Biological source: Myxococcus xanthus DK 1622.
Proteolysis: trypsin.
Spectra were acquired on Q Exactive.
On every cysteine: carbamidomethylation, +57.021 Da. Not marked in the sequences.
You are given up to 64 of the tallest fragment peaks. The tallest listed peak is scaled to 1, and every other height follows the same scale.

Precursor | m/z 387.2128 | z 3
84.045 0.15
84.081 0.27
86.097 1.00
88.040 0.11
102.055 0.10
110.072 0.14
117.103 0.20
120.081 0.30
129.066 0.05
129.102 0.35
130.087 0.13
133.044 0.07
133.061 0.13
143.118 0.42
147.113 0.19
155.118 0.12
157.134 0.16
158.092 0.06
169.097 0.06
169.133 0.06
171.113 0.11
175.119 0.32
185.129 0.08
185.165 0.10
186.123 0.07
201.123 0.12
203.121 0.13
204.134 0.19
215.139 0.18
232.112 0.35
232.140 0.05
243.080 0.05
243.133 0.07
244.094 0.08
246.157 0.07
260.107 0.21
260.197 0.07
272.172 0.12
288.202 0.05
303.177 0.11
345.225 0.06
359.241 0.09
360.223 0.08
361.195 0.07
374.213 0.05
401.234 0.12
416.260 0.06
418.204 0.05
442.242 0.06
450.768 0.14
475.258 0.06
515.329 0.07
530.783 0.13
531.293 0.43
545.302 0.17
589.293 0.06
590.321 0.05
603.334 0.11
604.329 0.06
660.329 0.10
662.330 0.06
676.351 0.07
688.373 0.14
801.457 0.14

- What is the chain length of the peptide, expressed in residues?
  The peptide is 11 residues long.

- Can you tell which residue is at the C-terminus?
  Residue: lysine (K).

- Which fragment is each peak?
  147.11 [y1]; 204.13 [y2]; 360.22 [y4]; 688.37 [y7]; 801.46 [y8]; 401.23 [y8++]; 450.77 [y9++]; 530.78 [y10++]; 260.11 [b2]; 129.10 [y1-H2O]; 130.09 [y1-NH3]; 186.12 [y2-H2O]; 232.11 [a2]; 442.24 [internal IGRN[+0.9840]]; 84.08 [immonium K-NH3]; 86.10 [immonium L/I]; 133.04 [immonium C(cam)]

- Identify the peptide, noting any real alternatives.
  VCVIGRN[+0.9840]GVGK - 0.98

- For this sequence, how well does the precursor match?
  The theoretical m/z is 387.2133, which gives an error of -1.2 ppm.

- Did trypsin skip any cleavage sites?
  Missed sites: 1, after R6.

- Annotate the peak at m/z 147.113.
  m/z 147.113 is labelled y1, which refers to the last residue (K), charge 1+.

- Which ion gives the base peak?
  At m/z 86.097: immonium L/I, corresponding to the immonium ion of leucine or isoleucine.